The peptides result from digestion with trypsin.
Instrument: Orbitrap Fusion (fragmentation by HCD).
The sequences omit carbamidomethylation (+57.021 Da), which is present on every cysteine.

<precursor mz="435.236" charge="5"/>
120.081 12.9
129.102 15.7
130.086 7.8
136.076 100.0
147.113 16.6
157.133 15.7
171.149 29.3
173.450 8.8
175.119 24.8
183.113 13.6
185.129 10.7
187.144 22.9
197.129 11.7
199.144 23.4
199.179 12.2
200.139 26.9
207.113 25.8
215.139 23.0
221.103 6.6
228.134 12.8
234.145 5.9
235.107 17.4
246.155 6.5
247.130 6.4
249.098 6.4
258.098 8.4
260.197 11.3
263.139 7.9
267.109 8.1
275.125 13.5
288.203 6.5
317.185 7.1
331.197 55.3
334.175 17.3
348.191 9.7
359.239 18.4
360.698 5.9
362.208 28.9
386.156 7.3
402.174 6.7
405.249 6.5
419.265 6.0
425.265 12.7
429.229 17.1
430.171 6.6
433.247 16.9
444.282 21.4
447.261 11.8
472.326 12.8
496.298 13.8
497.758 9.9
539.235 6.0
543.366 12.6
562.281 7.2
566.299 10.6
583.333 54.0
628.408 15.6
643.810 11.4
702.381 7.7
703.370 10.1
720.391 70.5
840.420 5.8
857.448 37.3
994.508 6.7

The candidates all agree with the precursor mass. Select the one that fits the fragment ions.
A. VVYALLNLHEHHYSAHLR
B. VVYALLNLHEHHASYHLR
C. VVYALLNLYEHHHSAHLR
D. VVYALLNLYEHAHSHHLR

C, that is, VVYALLNLYEHHHSAHLR.

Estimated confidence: near certain
Matched peaks:
mz,ion
175.119,y1
288.203,y2
425.265,y3
496.298,y4
583.333,y5
720.391,y6
360.698,y6²⁺
857.448,y7
429.229,y7²⁺
994.508,y8
497.758,y8²⁺
562.281,y9²⁺
643.810,y10²⁺
199.144,b2
362.208,b3
433.247,b4
702.381,y6-H2O
703.370,y6-NH3
840.420,y7-NH3
171.149,a2
405.249,a4
157.133,int. AL-CO
185.129,int. AL
200.139,int. LN-CO
207.113,int. YA-CO
228.134,int. LN
235.107,int. YA
247.130,int. HH-CO
249.098,int. EH-H2O
263.139,int. VY
267.109,int. EH
275.125,int. HH
334.175,int. VYA
348.191,int. YAL
430.171,int. YEH
447.261,int. VYAL
136.076,imm Y